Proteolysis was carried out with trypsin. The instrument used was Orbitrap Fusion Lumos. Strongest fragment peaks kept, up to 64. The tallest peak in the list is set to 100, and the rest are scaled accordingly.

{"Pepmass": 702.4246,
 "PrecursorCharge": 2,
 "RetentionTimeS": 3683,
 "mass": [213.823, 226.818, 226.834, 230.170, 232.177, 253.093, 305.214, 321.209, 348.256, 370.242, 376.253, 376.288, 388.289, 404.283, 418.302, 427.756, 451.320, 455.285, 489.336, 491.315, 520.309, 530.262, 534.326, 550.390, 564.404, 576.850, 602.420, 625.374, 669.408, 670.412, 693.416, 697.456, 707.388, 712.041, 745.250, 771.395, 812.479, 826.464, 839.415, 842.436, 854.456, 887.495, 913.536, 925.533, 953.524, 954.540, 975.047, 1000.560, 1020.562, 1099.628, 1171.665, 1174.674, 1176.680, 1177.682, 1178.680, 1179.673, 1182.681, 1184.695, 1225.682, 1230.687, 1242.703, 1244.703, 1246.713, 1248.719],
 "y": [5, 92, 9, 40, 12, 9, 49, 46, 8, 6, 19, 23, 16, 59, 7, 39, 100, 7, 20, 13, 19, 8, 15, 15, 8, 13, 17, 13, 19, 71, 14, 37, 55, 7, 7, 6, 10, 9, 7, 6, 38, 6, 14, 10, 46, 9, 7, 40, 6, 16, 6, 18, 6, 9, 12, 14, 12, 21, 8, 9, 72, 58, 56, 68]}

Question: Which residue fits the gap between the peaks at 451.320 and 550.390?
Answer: A gap of 99.070 fits valine (V), residue mass 99.068.

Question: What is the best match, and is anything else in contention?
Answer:
1) [TMTpro]-VSTDFVK[TMTpro], probability 99%

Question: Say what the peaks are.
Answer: 451.320 -> y1 +K[TMTpro] | 550.390 -> y2 +V | 697.456 -> y3 +F | 812.479 -> y4 +D | 913.536 -> y5 +T | 1000.560 -> y6 +S | 404.283 -> b1 +[TMTpro]-V | 491.315 -> b2 +S | 707.388 -> b4 +TD | 854.456 -> b5 +F | 953.524 -> b6 +V | 376.288 -> a1 | 826.464 -> a5 | 925.533 -> a6 | 693.416 -> precursor-H2O++ | 305.214 -> tag ion

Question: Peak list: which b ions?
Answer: b1, b2, b4, b5 and b6.